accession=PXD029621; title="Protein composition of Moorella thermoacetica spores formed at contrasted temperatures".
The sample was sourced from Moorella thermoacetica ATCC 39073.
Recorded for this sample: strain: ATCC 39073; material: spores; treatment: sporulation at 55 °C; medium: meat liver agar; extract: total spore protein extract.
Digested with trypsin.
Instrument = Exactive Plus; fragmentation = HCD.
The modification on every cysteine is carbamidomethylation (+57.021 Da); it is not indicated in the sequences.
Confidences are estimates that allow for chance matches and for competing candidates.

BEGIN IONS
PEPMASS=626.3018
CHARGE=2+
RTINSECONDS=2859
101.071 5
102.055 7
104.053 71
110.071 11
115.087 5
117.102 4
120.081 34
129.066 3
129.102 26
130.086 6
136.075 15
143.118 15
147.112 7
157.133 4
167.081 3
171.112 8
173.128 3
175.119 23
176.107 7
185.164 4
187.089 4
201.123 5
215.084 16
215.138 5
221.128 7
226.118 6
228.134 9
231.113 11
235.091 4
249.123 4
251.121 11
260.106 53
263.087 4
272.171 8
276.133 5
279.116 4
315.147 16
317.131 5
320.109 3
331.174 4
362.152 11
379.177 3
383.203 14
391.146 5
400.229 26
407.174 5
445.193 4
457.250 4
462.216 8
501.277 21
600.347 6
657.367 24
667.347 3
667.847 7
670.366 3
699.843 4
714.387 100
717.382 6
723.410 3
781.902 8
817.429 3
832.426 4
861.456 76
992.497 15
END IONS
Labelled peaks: 175.119 [y1 +R], 400.229 [y4 +PGA], 501.277 [y5 +T], 600.347 [y6 +V], 657.367 [y7 +G], 714.387 [y8 +G], 861.456 [y9 +F], 992.497 [y10 +M], 129.066 [b2 +AG], 260.106 [b3 +M], 391.146 [b4 +M], 383.203 [y4-NH3], 101.071 [a2], 173.128 [int. VT-CO], 201.123 [int. VT], 226.118 [int. PGA], 235.091 [int. MM-CO], 251.121 [int. MF-CO], 263.087 [int. MM], 279.116 [int. MF], 320.109 [int. GMM], 104.053 [imm M], 120.081 [imm F]
Leading candidate: AGMMFGGVTPGAR (0.99)
Formula: C53H86N16O15S2
Calculated mass: 1250.5900 Da
Share of listed intensity explained: 64%
Bonds covered: 9 of 12
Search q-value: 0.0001
Measured neutral mass: 1250.589 Da
Residues whose order the peaks leave open: A1-G2, P10-A12